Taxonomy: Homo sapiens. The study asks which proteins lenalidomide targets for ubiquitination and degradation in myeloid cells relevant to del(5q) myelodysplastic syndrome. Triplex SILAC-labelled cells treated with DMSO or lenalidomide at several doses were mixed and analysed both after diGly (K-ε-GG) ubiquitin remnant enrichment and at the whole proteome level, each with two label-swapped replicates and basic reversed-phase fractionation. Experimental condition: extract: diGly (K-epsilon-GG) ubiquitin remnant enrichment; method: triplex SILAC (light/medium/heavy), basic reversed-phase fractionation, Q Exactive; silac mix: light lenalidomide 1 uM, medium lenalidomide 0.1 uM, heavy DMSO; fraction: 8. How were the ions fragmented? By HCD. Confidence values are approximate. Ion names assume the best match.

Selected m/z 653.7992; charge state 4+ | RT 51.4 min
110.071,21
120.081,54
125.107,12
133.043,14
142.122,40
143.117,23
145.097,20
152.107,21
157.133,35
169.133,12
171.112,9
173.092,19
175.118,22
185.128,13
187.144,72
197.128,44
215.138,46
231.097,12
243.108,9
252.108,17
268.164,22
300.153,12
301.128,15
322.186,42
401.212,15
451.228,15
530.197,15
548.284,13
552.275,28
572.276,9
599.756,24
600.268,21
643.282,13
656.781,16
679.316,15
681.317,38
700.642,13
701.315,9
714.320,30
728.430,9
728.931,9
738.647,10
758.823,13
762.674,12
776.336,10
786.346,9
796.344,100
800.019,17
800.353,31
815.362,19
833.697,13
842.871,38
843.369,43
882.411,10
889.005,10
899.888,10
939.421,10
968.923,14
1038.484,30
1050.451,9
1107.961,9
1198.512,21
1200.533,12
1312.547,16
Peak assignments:
1038.484,y8+
1198.512,y9+ +C(+57.02)
599.756,y9++
1312.547,y10+ +N
656.781,y10++
758.823,y12++ +GF
842.871,y14++ +PA
899.888,y15++ +N
600.268,y15+++
738.647,y18+++ +DYH
776.336,y19+++ +L
800.019,y20+++ +A
833.697,y21+++ +T
215.138,b2+ +LT
197.128,b2-H2O+
268.164,b3-H2O+
187.144,a2+
300.153,int. ALD
530.197,int. DYHN
110.071,immonium H
120.081,immonium F
133.043,immonium C(cam)
800.353,y20+++ M+1
843.369,y14++ M+1
Top candidate: LTALDYHNPAGFNC(+57.02)KDETEFRN, probability 90%
Monoisotopic mass: 2611.1762 Da | Precursor mass error: -3.2 ppm | Explained intensity: 45% | Protein match: RNA transcription, translation and transport factor protein (RTRAF, Q9Y224)